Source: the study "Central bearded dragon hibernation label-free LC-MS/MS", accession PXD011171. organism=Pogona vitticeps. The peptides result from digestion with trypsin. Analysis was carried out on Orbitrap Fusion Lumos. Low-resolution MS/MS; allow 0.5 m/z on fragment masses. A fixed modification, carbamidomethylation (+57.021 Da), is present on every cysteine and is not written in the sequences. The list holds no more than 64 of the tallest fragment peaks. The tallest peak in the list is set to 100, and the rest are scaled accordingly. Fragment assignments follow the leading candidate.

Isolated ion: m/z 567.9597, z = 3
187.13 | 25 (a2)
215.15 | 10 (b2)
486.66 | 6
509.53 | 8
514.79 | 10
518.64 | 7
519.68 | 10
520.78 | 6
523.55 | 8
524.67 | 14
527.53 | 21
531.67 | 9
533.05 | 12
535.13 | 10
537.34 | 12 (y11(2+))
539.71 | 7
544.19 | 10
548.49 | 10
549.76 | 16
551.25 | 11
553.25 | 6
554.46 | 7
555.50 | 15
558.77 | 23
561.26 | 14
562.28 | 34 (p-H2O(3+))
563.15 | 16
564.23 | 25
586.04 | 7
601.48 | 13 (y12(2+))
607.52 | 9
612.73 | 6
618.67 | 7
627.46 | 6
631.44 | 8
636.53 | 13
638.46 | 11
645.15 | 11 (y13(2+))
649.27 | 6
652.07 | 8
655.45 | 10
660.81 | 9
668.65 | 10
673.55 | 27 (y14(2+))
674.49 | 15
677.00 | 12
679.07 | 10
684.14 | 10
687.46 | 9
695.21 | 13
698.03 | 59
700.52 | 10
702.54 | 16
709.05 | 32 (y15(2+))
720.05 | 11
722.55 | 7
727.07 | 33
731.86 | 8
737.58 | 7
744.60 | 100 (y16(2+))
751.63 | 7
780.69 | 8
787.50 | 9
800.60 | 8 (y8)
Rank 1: TLAAGSKADSSGSPPVEK
Estimated confidence: 99%
Modified residues: none; Monoisotopic mass: 1700.8581 Da; Mass error: -0.5 ppm; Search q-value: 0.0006; Taxon: Pogona vitticeps; Order not shown by the fragments: T1-L2, A8-S10, S11-K18